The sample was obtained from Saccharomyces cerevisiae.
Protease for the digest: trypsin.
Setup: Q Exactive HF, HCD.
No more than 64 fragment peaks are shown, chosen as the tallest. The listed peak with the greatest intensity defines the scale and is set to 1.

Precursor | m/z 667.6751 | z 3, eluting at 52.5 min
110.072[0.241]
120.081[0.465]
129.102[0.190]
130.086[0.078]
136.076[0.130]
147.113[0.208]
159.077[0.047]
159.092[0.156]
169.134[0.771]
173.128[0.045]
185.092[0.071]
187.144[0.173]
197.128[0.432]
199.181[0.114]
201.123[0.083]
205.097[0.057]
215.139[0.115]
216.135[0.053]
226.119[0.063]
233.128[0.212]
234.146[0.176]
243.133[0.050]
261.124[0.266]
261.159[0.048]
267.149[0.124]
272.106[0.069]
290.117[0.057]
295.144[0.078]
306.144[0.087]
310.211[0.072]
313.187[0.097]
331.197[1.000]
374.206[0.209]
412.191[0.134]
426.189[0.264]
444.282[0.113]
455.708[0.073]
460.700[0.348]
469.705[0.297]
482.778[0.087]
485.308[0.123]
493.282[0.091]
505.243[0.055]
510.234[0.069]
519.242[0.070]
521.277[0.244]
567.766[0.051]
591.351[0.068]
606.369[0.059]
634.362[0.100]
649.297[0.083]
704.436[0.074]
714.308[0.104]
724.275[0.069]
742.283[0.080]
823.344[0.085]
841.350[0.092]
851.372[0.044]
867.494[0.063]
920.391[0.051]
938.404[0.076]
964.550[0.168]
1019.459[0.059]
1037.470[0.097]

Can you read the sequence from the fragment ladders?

Given a precursor m/z of 667.6751 and a charge of 3+, the neutral mass equals 2000.003 Da.

y ions read from the C-terminal end; the starting point is water plus a proton (19.018):
y1 147.113: +128.095 = K
y2 234.146: +87.033 = S
y3 331.197: +97.051 = P
y4 444.282: +113.085 = L/I
y5 591.351: +147.069 = F
y6 704.436: +113.085 = L/I
y7 867.494: +163.058 = Y
y8 964.550: +97.056 = P
MH+ exceeds the last y ion by 1036.46, corresponding to an unresolved gap

The b ions, taken from the N-terminus, build up from a proton (1.007):
b2 197.128: +196.121 = a gap, perhaps P + V
b3 310.211: +113.083 = L/I
b? 714.308: +404.097 = an unresolved gap
b? 851.372: +137.064 = H
b? 938.404: +87.032 = S
b? 1037.470: +99.066 = V

Reading, N- to C-terminus: <196.121>L<404.097>HSVPYLFLPSK (unresolved stretches are given as masses). Each L may be isoleucine.

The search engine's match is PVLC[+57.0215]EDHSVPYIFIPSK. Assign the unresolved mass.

- PV: calculated 196.121, observed 196.121
- C[+57.0215]ED: calculated 404.100, observed 404.097
Peptide mass: 2000.008 Da (calculated).

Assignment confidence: 0.99
Fragment ions: y1 +K 147.113, y2 +S 234.146, y3 +P 331.197, y4 +I 444.282, y5 +F 591.351, y6 +I 704.436, y7 +Y 867.494, y8 +P 964.550, y8^2 482.778, b2 +PV 197.128, b3 +L 310.211, b6 +C[+57.0215]ED 714.308, b7 +H 851.372, b7^2 426.189, b8 +S 938.404, b8^2 469.705, b9 +V 1037.470, b9^2 519.242, b10^2 +P 567.766, b11^2 +Y 649.297, y1-H2O 129.102, y1-NH3 130.086, y2-H2O 216.135, y3-H2O 313.187, b8-H2O 920.391, b8-H2O^2 460.700, b9-H2O 1019.459, b9-H2O^2 510.234, a2 169.134, int PS 185.092, int PY-CO 233.128, int PY 261.124, int IF 261.159, int PYI 374.206, int PYIF 521.277, int PYIFI 634.362, H immonium 110.072, F immonium 120.081, Y immonium 136.076